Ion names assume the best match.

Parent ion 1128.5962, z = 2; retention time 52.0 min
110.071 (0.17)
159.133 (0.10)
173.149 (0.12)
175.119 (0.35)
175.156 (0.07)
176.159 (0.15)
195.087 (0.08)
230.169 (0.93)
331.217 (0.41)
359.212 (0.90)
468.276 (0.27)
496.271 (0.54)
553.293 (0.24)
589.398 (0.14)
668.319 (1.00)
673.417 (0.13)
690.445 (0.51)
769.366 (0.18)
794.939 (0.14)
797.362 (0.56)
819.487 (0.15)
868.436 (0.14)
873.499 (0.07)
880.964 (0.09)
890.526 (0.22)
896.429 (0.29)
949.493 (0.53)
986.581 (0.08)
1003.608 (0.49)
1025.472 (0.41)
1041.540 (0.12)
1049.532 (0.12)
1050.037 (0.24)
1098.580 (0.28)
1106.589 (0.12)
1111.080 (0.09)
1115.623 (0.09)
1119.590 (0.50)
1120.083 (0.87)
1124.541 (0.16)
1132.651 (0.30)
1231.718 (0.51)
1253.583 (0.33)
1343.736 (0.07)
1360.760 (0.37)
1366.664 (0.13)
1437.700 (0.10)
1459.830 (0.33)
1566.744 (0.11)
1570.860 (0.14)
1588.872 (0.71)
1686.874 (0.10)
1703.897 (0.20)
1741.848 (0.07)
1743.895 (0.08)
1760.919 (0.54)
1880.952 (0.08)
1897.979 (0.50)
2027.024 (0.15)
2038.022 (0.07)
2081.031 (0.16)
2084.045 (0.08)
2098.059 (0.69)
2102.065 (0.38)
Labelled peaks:
175.119,y1 +R
589.398,y3 +GK[+229.1629]
690.445,y4 +T
819.487,y5 +E
890.526,y6 +A
1003.608,y7 +L
1132.651,y8 +E
1231.718,y9 +V
1360.760,y10 +E
1459.830,y11 +V
1588.872,y12 +E
794.939,y12++
1703.897,y13 +D
1760.919,y14 +G
880.964,y14++
1897.979,y15 +H
949.493,y15++
359.212,b1 +[+229.1629]-E
496.271,b2 +H
553.293,b3 +G
668.319,b4 +D
797.362,b5 +E
896.429,b6 +V
1025.472,b7 +E
1124.541,b8 +V
1253.583,b9 +E
1366.664,b10 +L
1437.700,b11 +A
1566.744,b12 +E
1041.540,b15++ +TGK[+229.1629]
673.417,y4-NH3
873.499,y6-NH3
986.581,y7-NH3
1115.623,y8-NH3
1343.736,y10-NH3
1570.860,y12-H2O
1686.874,y13-NH3
1743.895,y14-NH3
1880.952,y15-NH3
331.217,a1
468.276,a2
769.366,a5
868.436,a6
1119.590,p-H2O++
1120.083,p-NH3++
195.087,int. HG
110.071,H immonium
230.169,whole tag
Rank 1: [+229.1629]-EHGDEVEVELAETGK[+229.1629]R [confident]
PTMs: a TMT 6/10/11-plex tag on the N-terminus and a TMT 6/10/11-plex tag on K15 | Formula: C90[13C]8H160N24[15N]2O34 | Error: -0.9 ppm | Bonds covered: 14 of 15 | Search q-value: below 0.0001

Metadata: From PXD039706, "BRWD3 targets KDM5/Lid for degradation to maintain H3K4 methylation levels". This one is from Drosophila melanogaster. The peptides result from digestion with trypsin. MS/MS on Orbitrap Fusion, fragmentation by HCD.